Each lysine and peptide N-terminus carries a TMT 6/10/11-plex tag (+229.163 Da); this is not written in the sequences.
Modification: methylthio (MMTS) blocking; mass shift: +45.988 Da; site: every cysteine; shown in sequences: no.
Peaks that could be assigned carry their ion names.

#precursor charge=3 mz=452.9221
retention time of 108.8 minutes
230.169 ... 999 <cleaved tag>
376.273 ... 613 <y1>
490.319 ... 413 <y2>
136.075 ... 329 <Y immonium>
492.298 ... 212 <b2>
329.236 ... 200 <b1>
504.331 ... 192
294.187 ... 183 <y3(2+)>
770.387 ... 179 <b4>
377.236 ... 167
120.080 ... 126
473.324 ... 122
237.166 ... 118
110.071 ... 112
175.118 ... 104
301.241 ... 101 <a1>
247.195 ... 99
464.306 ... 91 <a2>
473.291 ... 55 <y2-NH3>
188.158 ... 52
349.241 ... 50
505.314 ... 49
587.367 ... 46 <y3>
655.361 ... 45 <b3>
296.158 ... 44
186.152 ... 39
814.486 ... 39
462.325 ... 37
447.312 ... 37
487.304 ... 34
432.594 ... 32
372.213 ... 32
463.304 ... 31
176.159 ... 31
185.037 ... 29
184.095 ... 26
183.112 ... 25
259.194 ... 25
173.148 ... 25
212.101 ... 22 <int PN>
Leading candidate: VYYDPNK
Reliability: 98%
Modifications: only the fixed ones; Elemental formula: C58[13C]8H99N11[15N]2O17; Monoisotopic mass: 1355.7491 Da; Mass error: -3.4 ppm; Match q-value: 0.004; Order taken from the database: none

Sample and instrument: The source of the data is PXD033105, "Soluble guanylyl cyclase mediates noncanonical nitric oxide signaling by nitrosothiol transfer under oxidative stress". The study's record names Mus musculus and Rattus norvegicus. Digestion: trypsin. Recorded on Q Exactive HF.